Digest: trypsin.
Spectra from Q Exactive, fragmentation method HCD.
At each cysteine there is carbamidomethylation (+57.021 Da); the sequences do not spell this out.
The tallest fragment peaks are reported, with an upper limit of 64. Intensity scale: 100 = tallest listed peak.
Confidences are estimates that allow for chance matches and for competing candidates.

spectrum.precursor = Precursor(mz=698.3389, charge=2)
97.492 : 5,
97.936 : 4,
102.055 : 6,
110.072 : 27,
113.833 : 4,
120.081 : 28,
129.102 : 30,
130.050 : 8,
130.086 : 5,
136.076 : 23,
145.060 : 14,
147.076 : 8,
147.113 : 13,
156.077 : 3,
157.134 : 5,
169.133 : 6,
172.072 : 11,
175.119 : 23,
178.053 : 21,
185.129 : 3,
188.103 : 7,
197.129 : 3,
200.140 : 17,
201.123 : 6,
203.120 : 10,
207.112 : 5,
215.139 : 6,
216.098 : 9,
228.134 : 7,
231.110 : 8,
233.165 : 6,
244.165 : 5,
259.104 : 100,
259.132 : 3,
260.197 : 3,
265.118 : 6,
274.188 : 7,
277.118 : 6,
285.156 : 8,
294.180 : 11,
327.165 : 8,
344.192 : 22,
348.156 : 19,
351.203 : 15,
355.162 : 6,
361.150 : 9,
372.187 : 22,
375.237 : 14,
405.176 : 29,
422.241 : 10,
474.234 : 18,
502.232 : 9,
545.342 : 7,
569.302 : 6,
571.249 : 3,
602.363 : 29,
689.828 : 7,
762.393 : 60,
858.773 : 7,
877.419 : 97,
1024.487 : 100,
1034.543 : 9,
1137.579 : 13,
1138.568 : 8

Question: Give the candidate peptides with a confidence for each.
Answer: SGNLFDCGGLTVR
Conf.: very strong, 99%
Also possible: none

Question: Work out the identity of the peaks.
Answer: y1 (175.119) | y2 (274.188) | y3 (375.237) | y5 (545.342) | y6 (602.363) | y7 (762.393) | y8 (877.419) | y9 (1024.487) | y10 (1137.579) | b2 (145.060) | b3 (259.104) | b4 (372.187) | b4-NH3 (355.162) | b5-NH3 (502.232) | a3 (231.110) | a4 (344.192) | prec-NH3^2 (689.828) | internal GN (172.072) | internal LT-H2O (197.129) | internal NL-CO (200.140) | internal TV (201.123) | internal LT (215.139) | internal NL (228.134) | internal GNL (285.156) | imm. F (120.081)

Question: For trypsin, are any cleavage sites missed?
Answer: No missed sites.

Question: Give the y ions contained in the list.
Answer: y1, y2, y3, y5, y6, y7, y8, y9 and y10.

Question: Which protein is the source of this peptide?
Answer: 3-methyl-2-oxobutanoate dehydrogenase (2-methylpropanoyl-transferring) (NEMVEDRAFT_v1g222088, A7T476), residues 101 to 113.